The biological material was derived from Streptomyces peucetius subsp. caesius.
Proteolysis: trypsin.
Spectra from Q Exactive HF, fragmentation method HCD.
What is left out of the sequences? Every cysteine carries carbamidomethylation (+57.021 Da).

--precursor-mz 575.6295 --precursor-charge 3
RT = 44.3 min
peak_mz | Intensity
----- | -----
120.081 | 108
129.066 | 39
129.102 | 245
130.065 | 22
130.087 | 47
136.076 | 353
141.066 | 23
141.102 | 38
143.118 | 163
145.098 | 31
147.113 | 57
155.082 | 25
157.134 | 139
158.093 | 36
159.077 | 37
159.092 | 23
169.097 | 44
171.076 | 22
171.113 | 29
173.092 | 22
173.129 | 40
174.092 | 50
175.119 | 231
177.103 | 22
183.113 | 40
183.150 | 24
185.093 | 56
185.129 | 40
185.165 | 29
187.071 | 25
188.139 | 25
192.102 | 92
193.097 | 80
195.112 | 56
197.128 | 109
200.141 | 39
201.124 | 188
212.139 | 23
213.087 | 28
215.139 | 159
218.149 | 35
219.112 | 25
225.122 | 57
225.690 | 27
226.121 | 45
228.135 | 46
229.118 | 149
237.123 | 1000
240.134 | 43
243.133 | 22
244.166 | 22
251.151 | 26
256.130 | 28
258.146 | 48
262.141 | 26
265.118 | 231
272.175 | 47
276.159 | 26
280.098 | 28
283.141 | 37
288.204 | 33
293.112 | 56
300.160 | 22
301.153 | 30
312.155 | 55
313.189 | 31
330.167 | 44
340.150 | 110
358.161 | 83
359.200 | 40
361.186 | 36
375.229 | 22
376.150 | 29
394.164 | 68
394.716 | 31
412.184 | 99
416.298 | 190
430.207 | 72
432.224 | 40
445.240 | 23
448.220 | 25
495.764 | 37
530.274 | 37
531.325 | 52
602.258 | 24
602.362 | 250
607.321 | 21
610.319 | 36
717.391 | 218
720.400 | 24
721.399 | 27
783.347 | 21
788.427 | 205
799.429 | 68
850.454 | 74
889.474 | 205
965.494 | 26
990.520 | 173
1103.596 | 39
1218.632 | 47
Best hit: TYEIDLTTAN[+0.9840]ADKLR
Est. probability: 0.99
Other possibilities: none found
PTMs: deamidation on N10
Molecular formula: C74H121N19O28
Monoisotopic mass: 1723.8628 Da
Precursor mass error: +2.2 ppm
Backbone bonds with an ion: 13 of 14
From protein: Lsr2 family protein (OGH68_20570, A0ABY6IBP0)
Measured neutral mass: 1723.867 Da
Peak labels:
175.12 → y1
288.20 → y2
416.30 → y3
531.33 → y4
602.36 → y5
717.39 → y6
359.20 → y6^2
788.43 → y7
394.72 → y7^2
889.47 → y8
445.24 → y8^2
990.52 → y9
495.76 → y9^2
1103.60 → y10
1218.63 → y11
265.12 → b2
394.16 → b3
158.09 → y1-NH3
200.14 → y3-NH3^2
376.15 → b3-H2O
237.12 → a2
145.10 → int. TA-CO
155.08 → int. TA-H2O
159.08 → int. AN[+0.9840]-CO
173.09 → int. TA
187.07 → int. AN[+0.9840]
197.13 → int. LT-H2O
201.12 → int. ID-CO
215.14 → int. LT
225.12 → int. EI-H2O
229.12 → int. ID
243.13 → int. EI
293.11 → int. YE
312.16 → int. DLT-H2O
330.17 → int. DLT
340.15 → int. EID-H2O
358.16 → int. EID
136.08 → Imm-Y